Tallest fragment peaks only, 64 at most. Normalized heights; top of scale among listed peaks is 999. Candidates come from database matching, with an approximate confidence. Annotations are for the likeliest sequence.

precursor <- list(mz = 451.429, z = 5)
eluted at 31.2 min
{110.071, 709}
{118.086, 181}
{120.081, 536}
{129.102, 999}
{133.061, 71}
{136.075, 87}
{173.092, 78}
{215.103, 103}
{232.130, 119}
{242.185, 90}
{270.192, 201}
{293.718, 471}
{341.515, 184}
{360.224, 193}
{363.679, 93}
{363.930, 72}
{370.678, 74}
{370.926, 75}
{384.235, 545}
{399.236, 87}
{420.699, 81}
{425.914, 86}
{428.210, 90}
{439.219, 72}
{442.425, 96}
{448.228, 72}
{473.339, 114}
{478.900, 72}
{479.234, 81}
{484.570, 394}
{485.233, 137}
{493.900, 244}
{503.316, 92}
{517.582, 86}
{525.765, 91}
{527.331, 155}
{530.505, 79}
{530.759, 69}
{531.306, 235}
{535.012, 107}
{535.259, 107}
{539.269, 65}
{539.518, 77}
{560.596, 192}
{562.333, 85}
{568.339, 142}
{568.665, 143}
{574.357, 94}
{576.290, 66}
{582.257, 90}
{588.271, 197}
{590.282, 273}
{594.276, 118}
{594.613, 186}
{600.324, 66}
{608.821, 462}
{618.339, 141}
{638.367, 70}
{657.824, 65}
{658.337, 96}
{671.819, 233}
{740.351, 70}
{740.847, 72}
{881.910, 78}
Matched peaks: 110.07 imm. H | 118.09 y1 | 120.08 imm. F | 136.08 imm. Y | 215.10 y2-17 | 232.13 y2 | 242.19 int(IK) | 270.19 b2 | 360.22 y3 | 384.24 b3 | 448.23 b8-18^2+ | 493.90 b12^3+ | 517.58 b13^3+ | 525.77 b9^2+ | 531.31 b4 | 560.60 b14^3+ | 574.36 y5 | 590.28 b10^2+ | 594.28 b15^3+ | 594.61 b15^3+ 13C | 600.32 b5-18 | 618.34 b5 | 671.82 b11^2+ | 740.35 b12^2+ | 740.85 b12^2+ 13C | 881.91 b15-18^2+
Interpretation: RLNFSHGTHEYHAETIKNV
P(correct): 99%
Runners-up: none
Modifications: none | Explained intensity: 47% | From protein: Pyruvate kinase PKM (PKM, P14618) | Residues whose order the peaks leave open: R1-L2, H6-H9

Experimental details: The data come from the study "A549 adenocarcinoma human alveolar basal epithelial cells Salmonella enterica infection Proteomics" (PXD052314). The study covers Escherichia coli and Homo sapiens. Sample conditions: strain: A549; material: cells. Enzyme: none (no digestion step). Acquisition: HCD on Orbitrap Exploris 480.